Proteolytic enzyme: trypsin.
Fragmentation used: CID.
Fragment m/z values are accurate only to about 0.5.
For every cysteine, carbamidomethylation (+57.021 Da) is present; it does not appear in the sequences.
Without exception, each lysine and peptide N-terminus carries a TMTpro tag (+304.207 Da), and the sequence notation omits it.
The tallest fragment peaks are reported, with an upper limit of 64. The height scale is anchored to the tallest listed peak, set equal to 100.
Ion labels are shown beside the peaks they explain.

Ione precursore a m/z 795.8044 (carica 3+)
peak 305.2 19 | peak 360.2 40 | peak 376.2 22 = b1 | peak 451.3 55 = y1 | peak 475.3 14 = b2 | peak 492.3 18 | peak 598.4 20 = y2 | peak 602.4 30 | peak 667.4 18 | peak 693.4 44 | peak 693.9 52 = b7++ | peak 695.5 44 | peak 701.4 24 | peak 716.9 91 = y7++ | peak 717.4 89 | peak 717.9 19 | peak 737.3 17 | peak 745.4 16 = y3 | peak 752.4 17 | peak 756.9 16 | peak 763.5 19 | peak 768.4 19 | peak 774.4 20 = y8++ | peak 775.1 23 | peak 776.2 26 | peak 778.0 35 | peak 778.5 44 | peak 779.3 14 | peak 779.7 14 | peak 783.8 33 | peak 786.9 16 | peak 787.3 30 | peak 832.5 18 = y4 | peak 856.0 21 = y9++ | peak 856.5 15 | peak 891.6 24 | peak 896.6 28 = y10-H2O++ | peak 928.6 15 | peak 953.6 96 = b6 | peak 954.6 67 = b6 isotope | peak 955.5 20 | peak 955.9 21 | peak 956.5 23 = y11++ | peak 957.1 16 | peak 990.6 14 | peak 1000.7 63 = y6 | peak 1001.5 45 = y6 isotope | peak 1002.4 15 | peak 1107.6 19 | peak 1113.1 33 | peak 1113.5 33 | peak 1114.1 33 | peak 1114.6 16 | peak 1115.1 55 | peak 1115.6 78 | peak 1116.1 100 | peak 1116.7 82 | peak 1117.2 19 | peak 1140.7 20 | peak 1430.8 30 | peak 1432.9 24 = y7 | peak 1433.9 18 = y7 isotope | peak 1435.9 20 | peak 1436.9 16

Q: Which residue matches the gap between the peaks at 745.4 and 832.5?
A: They sit 87.1 apart, and that matches serine (S) (residue mass 87.0).

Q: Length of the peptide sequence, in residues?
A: 13 residues.

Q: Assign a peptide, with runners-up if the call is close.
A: AVTVYDKPASFFK, probability 99%

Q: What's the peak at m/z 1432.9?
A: The peak at m/z 1432.9 is assigned to y7, which represents the last 7 residues (KPASFFK), charge 1+.

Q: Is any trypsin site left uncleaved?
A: None present.

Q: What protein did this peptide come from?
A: Chitobiosyldiphosphodolichol beta-mannosyltransferase (ALG1, Q9BT22), residues 211 to 223 (other genes whose proteins hold it: 1).